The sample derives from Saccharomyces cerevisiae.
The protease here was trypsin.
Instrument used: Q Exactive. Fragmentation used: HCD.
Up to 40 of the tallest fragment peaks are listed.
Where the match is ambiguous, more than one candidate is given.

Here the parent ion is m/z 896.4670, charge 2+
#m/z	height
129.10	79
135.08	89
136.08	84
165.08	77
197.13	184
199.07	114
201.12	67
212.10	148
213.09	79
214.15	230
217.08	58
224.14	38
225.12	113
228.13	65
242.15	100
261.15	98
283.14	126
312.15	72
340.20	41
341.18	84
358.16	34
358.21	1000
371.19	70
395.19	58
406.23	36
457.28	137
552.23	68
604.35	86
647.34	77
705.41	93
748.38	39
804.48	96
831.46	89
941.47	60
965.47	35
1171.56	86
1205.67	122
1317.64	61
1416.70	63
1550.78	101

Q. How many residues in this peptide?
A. 15 residues.

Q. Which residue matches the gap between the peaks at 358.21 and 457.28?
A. The separation is 99.07, consistent with valine (V) at residue mass 99.07.

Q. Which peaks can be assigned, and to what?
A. {"y2": 261.15, "y3": 358.21, "y4": 457.28, "y5": 604.35, "y7": 831.46, "y10": 1205.67, "y13": 1550.78, "b2": 242.15, "b3": 371.19, "y1-H2O": 129.10, "y3-H2O": 340.20, "y3-NH3": 341.18, "b2-H2O": 224.14, "b2-NH3": 225.12, "b10-NH3": 1171.56, "b11-H2O": 1317.64, "b12-H2O": 1416.70, "a2": 214.15, "VP internal": 197.13, "ES-H2O internal": 199.07, "PN internal": 212.10, "ES internal": 217.08, "NI internal": 228.13}

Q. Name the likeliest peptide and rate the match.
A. QLESEFNINLFVPNK
Certainty: very high

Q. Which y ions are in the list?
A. y2, y3, y4, y5, y7, y10 and y13.

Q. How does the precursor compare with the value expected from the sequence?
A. From the calculated m/z, 896.4674, an error of -0.5 ppm follows.

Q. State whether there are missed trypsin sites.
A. None.